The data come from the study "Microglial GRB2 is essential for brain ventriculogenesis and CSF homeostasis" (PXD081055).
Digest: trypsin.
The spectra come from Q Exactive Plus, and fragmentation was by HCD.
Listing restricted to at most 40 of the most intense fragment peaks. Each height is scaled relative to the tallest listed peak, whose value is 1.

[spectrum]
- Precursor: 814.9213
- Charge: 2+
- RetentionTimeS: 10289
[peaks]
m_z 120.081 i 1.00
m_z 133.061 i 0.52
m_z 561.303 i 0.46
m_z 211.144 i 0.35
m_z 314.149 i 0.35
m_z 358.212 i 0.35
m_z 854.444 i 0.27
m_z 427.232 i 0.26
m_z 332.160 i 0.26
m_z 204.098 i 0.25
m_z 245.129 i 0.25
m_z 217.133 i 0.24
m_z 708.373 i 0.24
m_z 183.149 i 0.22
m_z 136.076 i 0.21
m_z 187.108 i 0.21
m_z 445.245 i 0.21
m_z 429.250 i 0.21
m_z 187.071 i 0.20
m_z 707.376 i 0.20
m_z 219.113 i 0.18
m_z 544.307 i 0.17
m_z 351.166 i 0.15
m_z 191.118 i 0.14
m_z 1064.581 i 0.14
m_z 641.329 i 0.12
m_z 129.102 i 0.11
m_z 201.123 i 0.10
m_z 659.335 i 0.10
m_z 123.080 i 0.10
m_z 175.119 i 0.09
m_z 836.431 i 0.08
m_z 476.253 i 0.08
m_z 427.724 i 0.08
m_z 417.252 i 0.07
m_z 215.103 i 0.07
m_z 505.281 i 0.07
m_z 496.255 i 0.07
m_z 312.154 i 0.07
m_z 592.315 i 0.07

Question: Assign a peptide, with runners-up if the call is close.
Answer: DVPFSIVYFPLFAN
Posterior probability: 0.99

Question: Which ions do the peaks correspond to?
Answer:
* 133.061 = y1
* 204.098 = y2
* 351.166 = y3
* 561.303 = y5
* 708.373 = y6
* 215.103 = b2
* 312.154 = b3
* 659.335 = b6
* 187.071 = y2-17
* 641.329 = b6-18
* 187.108 = a2
* 183.149 = PL-28 internal
* 191.118 = FA-28 internal
* 201.123 = SI internal
* 211.144 = PL internal
* 217.133 = PF-28 internal
* 219.113 = FA internal
* 245.129 = PF internal
* 314.149 = PFS-18 internal
* 332.160 = PFS internal
* 358.212 = FPL internal
* 429.250 = PLFA internal
* 445.245 = PFSI internal
* 505.281 = FPLF internal
* 707.376 = PFSIVY internal
* 120.081 = immonium F
* 136.076 = immonium Y

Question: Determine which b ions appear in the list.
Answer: b2, b3 and b6.

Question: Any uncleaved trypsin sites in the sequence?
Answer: No, none.